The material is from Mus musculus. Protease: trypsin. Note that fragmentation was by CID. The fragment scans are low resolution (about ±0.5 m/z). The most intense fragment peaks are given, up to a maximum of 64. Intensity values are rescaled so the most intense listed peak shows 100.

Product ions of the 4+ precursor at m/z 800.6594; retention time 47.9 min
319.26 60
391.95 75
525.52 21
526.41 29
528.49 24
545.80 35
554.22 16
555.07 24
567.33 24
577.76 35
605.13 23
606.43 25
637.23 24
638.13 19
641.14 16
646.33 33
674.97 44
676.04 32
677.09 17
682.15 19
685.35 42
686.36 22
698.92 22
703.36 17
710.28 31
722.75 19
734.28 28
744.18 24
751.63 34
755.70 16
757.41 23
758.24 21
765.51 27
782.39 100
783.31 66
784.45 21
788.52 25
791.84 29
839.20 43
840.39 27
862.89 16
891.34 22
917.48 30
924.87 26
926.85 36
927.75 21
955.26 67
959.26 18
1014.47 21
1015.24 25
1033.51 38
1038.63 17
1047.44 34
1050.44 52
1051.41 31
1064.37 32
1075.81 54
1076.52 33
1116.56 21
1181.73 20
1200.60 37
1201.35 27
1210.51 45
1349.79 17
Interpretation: GTKGP[Oxidation]KGENGIVGPTGSVGAAGPSGPNGPP[Oxidation]GPVGSR
Conf.: outside chance
Neutral mass: 3198.608 Da
Annotation:
319.26	y3+
391.95	y8++
528.49	b11++
554.22	y6-H2O+ or y12++
567.33	b6-H2O+
577.76	b12++
606.43	b13++
646.33	y14++
674.97	y15++
685.35	y7+
686.36	y7+ iso1
765.51	y18-H2O++ or y8-NH3+
782.39	y8+
839.20	y9+ or b29+++
891.34	b20++
917.48	b21-H2O++
926.85	b21++
955.26	b22++
1014.47	y24-H2O++ or y34+++
1047.44	b24++
1050.44	y11+
1051.41	y11+ iso1
1075.81	b25++